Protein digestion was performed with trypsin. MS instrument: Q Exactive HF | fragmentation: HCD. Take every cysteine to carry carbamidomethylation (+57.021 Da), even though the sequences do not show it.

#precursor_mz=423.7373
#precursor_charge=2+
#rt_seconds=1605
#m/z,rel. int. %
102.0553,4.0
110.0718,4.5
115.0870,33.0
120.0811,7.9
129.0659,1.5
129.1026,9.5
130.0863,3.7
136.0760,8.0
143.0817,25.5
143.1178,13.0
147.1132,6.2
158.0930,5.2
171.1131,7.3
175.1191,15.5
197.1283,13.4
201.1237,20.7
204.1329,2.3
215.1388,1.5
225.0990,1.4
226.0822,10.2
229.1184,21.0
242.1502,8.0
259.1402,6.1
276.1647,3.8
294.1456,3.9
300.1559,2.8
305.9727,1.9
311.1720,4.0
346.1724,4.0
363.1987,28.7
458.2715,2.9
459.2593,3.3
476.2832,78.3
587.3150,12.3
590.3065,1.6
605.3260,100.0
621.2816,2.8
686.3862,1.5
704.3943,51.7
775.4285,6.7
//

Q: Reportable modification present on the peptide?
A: None.

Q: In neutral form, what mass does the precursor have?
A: Neutral mass = 2 × (m/z − 1.00728) = 845.460 Da.

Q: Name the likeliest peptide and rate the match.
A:
1) AAVELSTR | 99%

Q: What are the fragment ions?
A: 175.1191 = y(1), 276.1647 = y(2), 363.1987 = y(3), 476.2832 = y(4), 605.3260 = y(5), 704.3943 = y(6), 775.4285 = y(7), 143.0817 = b(2), 242.1502 = b(3), 158.0930 = y(1)-NH3, 259.1402 = y(2)-NH3, 346.1724 = y(3)-NH3, 458.2715 = y(4)-H2O, 459.2593 = y(4)-NH3, 587.3150 = y(5)-H2O, 686.3862 = y(6)-H2O, 115.0870 = a(2), 143.1178 = int(AV-CO), 171.1131 = int(AV), 201.1237 = int(LS), 229.1184 = int(VE), 300.1559 = int(AVE), 102.0553 = immonium E